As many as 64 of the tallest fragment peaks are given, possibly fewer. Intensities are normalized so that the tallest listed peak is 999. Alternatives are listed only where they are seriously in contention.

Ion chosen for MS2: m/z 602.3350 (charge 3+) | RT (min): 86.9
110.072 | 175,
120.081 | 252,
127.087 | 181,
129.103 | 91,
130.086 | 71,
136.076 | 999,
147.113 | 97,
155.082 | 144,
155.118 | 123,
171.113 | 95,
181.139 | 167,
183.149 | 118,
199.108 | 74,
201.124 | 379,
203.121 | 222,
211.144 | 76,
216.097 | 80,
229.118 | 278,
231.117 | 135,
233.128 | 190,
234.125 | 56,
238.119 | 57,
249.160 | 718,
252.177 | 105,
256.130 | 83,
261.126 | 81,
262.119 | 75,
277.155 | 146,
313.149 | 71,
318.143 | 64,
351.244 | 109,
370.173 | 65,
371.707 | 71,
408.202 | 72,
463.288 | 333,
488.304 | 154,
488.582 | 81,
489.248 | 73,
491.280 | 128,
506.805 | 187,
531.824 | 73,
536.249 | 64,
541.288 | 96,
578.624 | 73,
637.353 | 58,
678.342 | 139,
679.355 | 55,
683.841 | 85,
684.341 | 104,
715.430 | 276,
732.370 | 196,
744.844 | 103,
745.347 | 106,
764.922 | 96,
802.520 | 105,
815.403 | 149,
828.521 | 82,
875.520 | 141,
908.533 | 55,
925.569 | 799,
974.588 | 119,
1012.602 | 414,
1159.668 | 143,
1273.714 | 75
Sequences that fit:
1. LYGPTNFSPIINHVAR[Label:13C(6)]: 0.99
Modified residues: a heavy SILAC label on R16
Formula: C77[13C]6H127N23O22
Matched intensity: 65%
Bonds covered: 12 of 15
From protein: Copine-3 (CPNE3, O75131)
Protein positions: 391-406
Order taken from the database: L1-Y2, P4-T5, I11-N12
Peak annotations:
110.072 | 175 = immonium H,
120.081 | 252 = immonium F,
127.087 | 181 = GP-CO internal,
129.103 | 91 = ?,
130.086 | 71 = ?,
136.076 | 999 = immonium Y,
147.113 | 97 = ?,
155.082 | 144 = GP internal,
155.118 | 123 = ?,
171.113 | 95 = VA internal,
181.139 | 167 = y1,
183.149 | 118 = PI-CO internal,
199.108 | 74 = PT internal,
201.124 | 379 = ?,
203.121 | 222 = ?,
211.144 | 76 = PI internal,
216.097 | 80 = TN internal,
229.118 | 278 = ?,
231.117 | 135 = ?,
233.128 | 190 = ?,
234.125 | 56 = NF-CO internal,
238.119 | 57 = GPT-H2O internal,
249.160 | 718 = a2,
252.177 | 105 = y2,
256.130 | 83 = GPT internal,
261.126 | 81 = ?,
262.119 | 75 = NF internal,
277.155 | 146 = b2,
313.149 | 71 = PTN internal,
318.143 | 64 = YGP internal,
351.244 | 109 = y3,
370.173 | 65 = GPTN internal,
371.707 | 71 = ?,
408.202 | 72 = ?,
463.288 | 333 = y8++,
488.304 | 154 = y4,
488.582 | 81 = ?,
489.248 | 73 = ?,
491.280 | 128 = y13+++,
506.805 | 187 = y9++,
531.824 | 73 = ?,
536.249 | 64 = ?,
541.288 | 96 = ?,
578.624 | 73 = ?,
637.353 | 58 = ?,
678.342 | 139 = ?,
679.355 | 55 = ?,
683.841 | 85 = ?,
684.341 | 104 = ?,
715.430 | 276 = y6,
732.370 | 196 = ?,
744.844 | 103 = ?,
745.347 | 106 = ?,
764.922 | 96 = y14++,
802.520 | 105 = ?,
815.403 | 149 = ?,
828.521 | 82 = y7,
875.520 | 141 = ?,
908.533 | 55 = y8-NH3,
925.569 | 799 = y8,
974.588 | 119 = ?,
1012.602 | 414 = y9,
1159.668 | 143 = y10,
1273.714 | 75 = y11

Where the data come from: Source species: Homo sapiens. Protein cleavage by trypsin. Data were collected with HCD fragmentation on Q Exactive.